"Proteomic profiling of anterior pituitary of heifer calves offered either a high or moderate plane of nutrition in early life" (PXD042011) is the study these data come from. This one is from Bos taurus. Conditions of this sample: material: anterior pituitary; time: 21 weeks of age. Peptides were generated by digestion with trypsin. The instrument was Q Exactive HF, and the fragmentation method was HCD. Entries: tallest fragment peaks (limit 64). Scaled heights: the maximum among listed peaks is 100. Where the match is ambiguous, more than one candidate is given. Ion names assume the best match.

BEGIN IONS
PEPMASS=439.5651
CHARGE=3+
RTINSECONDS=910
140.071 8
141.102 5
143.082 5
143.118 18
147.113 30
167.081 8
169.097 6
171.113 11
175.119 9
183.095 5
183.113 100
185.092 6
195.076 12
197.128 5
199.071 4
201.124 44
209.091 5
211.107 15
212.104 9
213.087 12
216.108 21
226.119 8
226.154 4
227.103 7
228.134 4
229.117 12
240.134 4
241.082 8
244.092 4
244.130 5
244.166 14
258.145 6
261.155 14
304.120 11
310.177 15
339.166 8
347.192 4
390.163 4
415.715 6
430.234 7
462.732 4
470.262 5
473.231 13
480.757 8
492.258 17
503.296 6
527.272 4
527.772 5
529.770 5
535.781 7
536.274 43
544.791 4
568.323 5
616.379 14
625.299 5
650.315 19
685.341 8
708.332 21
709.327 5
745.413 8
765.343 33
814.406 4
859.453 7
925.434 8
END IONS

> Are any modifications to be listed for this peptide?
Negative.

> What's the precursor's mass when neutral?
First m/z − 1.00728, then × 3: 1315.673 Da.

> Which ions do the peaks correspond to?
147.113 → y1+
347.192 → y3+
503.296 → y4+
616.379 → y5+
745.413 → y6+
859.453 → y7+
430.234 → y7++
480.757 → y8++
544.791 → y9++
229.117 → b2+
814.406 → b7+
258.145 → y2-H2O+
535.781 → y9-H2O++
536.274 → y9-NH3++
211.107 → b2-H2O+
339.166 → b3-H2O+
201.124 → a2+

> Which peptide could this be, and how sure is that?
1. EVQTNELRAEK	0.99